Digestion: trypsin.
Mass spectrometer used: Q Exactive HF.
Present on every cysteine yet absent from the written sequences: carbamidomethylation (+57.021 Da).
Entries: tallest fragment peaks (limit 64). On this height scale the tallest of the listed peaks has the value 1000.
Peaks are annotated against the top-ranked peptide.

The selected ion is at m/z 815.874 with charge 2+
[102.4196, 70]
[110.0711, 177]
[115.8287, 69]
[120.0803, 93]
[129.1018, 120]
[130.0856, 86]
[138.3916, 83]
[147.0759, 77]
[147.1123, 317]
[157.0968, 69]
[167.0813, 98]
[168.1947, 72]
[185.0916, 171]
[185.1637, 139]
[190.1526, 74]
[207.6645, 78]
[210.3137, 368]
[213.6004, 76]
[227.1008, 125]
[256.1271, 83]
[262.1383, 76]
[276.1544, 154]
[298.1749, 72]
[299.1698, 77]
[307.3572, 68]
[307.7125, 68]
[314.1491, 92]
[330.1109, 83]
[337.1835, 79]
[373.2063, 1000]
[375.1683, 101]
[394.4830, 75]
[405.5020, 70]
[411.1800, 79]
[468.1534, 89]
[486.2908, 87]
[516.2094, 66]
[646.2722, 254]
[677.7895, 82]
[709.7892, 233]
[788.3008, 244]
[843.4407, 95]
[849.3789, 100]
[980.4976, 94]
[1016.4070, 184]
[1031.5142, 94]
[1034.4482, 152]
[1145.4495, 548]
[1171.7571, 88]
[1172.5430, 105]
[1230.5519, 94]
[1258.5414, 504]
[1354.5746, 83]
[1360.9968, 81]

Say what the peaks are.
{"y1 +K": 147.1123, "y2 +E": 276.1544, "y3 +P": 373.2063, "y4 +I": 486.2908, "y7 +LDE": 843.4407, "y8 +H": 980.4976, "b3 +[-17.0265]-QMS": 330.1109, "b7": 788.3008, "b9 +LD": 1016.4070, "b10 +E": 1145.4495, "b11 +I": 1258.5414, "y1-18": 129.1018, "y1-17": 130.0856, "PE internal": 227.1008, "Imm-H": 110.0711, "Imm-F": 120.0803}

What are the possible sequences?
1) [-17.0265]-QMSSSFHLDEIPEK (confident, 99%)

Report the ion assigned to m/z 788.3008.
That's b7 at m/z 788.3008, in other words the first 7 residues (QMSSSFH), charge 1+.

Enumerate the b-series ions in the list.
b3, b7, b9, b10 and b11.

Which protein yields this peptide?
Leukocyte elastase inhibitor-like (LOC116293968, A0A6P8HXD8, Actinia tenebrosa), residues 91 to 104.

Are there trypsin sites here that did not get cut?
No missed sites.